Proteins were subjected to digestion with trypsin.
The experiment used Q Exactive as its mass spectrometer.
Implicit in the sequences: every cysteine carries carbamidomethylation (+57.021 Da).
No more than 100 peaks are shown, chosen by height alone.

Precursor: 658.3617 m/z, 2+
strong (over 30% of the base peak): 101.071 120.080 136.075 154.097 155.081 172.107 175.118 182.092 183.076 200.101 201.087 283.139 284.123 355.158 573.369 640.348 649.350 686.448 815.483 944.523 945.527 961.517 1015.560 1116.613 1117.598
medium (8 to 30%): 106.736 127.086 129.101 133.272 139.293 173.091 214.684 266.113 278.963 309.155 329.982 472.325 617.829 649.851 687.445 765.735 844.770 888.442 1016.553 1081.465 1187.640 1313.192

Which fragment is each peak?
| m/z | ion |
|---|---|
| 175.118 | y1+ |
| 472.325 | y4+ |
| 573.369 | y5+ |
| 686.448 | y6+ |
| 815.483 | y7+ |
| 944.523 | y8+ |
| 1015.560 | y9+ |
| 1116.613 | y10+ |
| 1187.640 | y11+ |
| 200.101 | b2+ |
| 182.092 | b2-H2O+ |
| 183.076 | b2-NH3+ |
| 283.139 | b3-H2O+ |
| 284.123 | b3-NH3+ |
| 355.158 | b4-NH3+ |
| 101.071 | a1+ |
| 172.107 | a2+ |
| 649.350 | precursor-H2O++ |
| 155.081 | AT-H2O internal |
| 173.091 | AT internal |
| 649.851 | precursor-H2O++ isotope |
| 687.445 | y6+ isotope |
| 945.527 | y8+ isotope |

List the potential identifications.
QATAEELTALLR
Match probability: 0.99